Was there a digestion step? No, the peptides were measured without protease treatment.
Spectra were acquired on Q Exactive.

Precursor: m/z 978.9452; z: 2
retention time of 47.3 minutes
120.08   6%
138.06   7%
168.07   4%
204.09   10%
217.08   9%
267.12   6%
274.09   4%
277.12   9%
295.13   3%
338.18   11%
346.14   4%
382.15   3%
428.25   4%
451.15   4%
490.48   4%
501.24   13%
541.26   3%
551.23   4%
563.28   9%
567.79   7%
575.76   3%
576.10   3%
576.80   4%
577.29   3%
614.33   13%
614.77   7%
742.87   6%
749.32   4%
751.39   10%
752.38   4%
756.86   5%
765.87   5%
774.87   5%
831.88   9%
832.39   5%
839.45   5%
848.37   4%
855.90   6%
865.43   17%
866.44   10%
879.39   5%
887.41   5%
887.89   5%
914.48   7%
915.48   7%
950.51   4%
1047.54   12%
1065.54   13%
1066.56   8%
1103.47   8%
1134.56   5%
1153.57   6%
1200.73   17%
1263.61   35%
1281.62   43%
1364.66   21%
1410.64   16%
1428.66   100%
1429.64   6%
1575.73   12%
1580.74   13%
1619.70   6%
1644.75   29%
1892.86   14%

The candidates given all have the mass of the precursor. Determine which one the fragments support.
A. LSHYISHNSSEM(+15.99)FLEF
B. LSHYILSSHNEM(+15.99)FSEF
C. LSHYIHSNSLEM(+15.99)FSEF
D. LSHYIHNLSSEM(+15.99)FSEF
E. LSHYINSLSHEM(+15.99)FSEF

D, sequence LSHYIHNLSSEM(+15.99)FSEF. b and y ions matched in the spectrum: 6 for A, 10 for B, 11 for C, 13 for D and 10 for E.

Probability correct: 0.99
Fragment matches: {"120.08": "immonium F", "217.08": "int. SE", "277.12": "y2-H2O", "295.13": "y2", "338.18": "b3", "382.15": "int. M(+15.99)FS", "451.15": "int. SSEM(+15.99)", "501.24": "b4", "567.79": "b10-H2O 2+", "576.80": "b10 2+", "614.33": "b5", "751.39": "b6", "831.88": "b14 2+", "865.43": "b7", "887.41": "b15-H2O 2+", "887.89": "b15-NH3 2+", "1047.54": "b9-H2O", "1065.54": "b9", "1134.56": "b10-H2O", "1263.61": "b11-H2O", "1281.62": "b11", "1364.66": "b12-CH4SO", "1410.64": "b12-H2O", "1428.66": "b12", "1575.73": "b13", "1619.70": "y13", "1644.75": "b14-H2O"}